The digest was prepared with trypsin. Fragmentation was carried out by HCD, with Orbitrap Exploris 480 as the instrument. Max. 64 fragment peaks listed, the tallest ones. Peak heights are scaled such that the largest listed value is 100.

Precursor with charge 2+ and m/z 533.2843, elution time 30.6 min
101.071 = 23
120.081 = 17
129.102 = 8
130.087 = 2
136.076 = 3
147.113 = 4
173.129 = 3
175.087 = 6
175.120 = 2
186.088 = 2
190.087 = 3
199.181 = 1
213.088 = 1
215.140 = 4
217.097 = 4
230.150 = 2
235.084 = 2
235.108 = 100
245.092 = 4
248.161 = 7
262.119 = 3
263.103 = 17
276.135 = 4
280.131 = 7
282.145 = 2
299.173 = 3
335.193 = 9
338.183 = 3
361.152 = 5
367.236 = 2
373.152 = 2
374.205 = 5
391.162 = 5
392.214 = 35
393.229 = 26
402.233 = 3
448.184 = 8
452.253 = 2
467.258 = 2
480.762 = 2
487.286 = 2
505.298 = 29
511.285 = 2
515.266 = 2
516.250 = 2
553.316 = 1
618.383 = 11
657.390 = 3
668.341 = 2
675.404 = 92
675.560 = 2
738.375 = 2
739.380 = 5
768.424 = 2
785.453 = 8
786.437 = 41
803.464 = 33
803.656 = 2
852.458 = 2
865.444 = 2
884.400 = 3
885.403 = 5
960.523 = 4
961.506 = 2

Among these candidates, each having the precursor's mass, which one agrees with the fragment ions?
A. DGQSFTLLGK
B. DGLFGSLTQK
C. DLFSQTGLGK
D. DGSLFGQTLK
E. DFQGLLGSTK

The answer is DFQGLLGSTK, option E.

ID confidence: 0.99
Fragment assignments: 235.108 -> a2, 675.404 -> y7, 786.437 -> y8-NH3, 392.214 -> y4, 803.464 -> y8, 505.298 -> y5, 393.229 -> y8-H2O(2+), 101.071 -> Q immonium, 263.103 -> b2, 120.081 -> F immonium, 618.383 -> y6, 335.193 -> y3, 448.184 -> b4, 129.102 -> y1-H2O, 785.453 -> y8-H2O, 248.161 -> y2, 391.162 -> b3, 374.205 -> y4-H2O, 147.113 -> y1, 245.092 -> b2-H2O, 276.135 -> FQ internal, 657.390 -> y7-H2O, 299.173 -> QGL internal, 402.233 -> y8(2+), 487.286 -> y5-H2O, 373.152 -> b3-H2O, 186.088 -> QG internal, 467.258 -> y9-NH3(2+), 130.087 -> y1-NH3, 230.150 -> y2-H2O